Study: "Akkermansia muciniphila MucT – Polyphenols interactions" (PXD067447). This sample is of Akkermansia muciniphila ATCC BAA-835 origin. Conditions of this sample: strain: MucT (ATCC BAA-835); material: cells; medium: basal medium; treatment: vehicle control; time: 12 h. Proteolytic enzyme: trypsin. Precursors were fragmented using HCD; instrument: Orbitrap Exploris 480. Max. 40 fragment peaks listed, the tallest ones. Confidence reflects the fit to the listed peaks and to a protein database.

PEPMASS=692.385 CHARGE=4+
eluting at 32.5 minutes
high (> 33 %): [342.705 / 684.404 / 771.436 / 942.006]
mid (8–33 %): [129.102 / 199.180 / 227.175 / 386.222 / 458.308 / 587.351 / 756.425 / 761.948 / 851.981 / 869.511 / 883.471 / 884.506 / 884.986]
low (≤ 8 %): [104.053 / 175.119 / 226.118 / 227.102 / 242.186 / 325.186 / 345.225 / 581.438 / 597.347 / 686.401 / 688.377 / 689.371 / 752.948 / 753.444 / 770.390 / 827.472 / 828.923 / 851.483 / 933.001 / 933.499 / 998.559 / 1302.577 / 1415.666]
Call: ILLKLSGEALRSPGSMDNISPEIVAR [0.90]
PTMs: none
Chemical formula: C120H208N34O38S
Cleavages seen: 12 of 25
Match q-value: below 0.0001
Protein's organism: Akkermansia muciniphila
Stretches of unproven order: L3-L5, S6-S15, V24-A25
Peak assignments:
175.119 y1
345.225 y3
458.308 y4
587.351 y5
684.404 y6
342.705 y6(2+)
771.436 y7
386.222 y7(2+)
998.559 y9
227.175 b2
581.438 b5
761.948 b15(2+)
827.472 b16(2+)
884.986 b17(2+)
942.006 b18(2+)
752.948 b15-H2O(2+)
753.444 b15-NH3(2+)
933.001 b18-H2O(2+)
933.499 b18-NH3(2+)
199.180 a2
227.102 internal-PE
242.186 internal-LK
104.053 M immonium